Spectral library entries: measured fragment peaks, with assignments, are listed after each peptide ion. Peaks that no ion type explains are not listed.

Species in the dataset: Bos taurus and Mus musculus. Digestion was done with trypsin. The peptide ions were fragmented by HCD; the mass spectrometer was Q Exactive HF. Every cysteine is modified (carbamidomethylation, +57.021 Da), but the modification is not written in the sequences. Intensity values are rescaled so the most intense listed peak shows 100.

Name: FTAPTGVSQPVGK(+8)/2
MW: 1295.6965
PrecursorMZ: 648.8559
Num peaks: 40
120.0810 26 imm. F
137.1166 5 y1-H2O
141.1024 8 internal-AP-CO
155.1274 3 y1
169.0972 6 internal-AP
169.1336 3 internal-PV-CO
171.1130 14 internal-PT-CO
194.1382 4 y2-H2O
197.1284 4 internal-PV
199.1080 15 internal-PT
212.1487 25 y2
216.0986 4 internal-SQ
221.1286 24 a2
231.1130 100 b2-H2O
238.1181 3 internal-PTG-H2O
249.1240 14 b2
254.1502 3 internal-PVG
256.1289 7 internal-PTG
270.1454 3 internal-TAP
302.1498 22 b3-H2O
311.2135 3 y3
327.1657 3 internal-APTG
355.1986 10 internal-PTGV
390.2602 6 y4-H2O
408.2701 60 y4
431.7461 3 y9-H2O^2
480.2745 3 y10-H2O^2
489.2791 28 y10^2
519.3045 6 y5-NH3
524.7975 3 y11^2
536.3322 3 y5
570.2897 10 internal-PTGVSQ
623.3605 27 y6
722.4322 6 y7
779.4500 38 y8
862.4875 2 y9-H2O
880.4976 33 y9
959.5378 3 y10-H2O
977.5501 36 y10
1048.5922 10 y11
Probability: 0.99